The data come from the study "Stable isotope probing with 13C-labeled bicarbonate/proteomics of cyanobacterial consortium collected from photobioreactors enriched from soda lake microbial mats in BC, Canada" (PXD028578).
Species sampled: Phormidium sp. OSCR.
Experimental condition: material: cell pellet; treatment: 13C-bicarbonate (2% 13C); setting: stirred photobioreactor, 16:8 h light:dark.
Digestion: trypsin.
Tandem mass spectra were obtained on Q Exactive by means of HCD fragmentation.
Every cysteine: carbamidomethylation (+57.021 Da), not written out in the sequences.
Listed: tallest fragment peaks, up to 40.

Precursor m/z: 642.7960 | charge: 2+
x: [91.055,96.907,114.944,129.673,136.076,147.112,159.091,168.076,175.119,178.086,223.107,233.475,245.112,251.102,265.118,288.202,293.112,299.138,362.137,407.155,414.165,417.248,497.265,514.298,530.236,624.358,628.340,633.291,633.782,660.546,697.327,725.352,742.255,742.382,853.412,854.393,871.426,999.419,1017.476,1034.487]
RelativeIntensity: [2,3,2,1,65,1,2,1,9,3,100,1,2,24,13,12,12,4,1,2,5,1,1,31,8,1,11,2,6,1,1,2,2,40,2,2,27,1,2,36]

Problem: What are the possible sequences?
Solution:
1. SYYENNPELR	0.99

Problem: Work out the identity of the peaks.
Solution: y1 175.119, y2 288.202, y3 417.248, y4 514.298, y5 628.340, y6 742.382, y7 871.426, y8 1034.487, b2 251.102, b3 414.165, y6-NH3 725.352, y7-H2O 853.412, y7-NH3 854.393, a2 223.107, internal-YE-CO 265.118, internal-YE 293.112, internal-YEN 407.155, imm. Y 136.076

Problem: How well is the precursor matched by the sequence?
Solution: Error in ppm: -0.6 (calculated m/z 642.7964).

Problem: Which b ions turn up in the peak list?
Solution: b2 and b3.

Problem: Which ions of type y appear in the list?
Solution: y1, y2, y3, y4, y5, y6, y7 and y8.

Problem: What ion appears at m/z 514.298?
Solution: The peak at m/z 514.298 belongs to y4, i.e. the last 4 residues (PELR), charge 1+.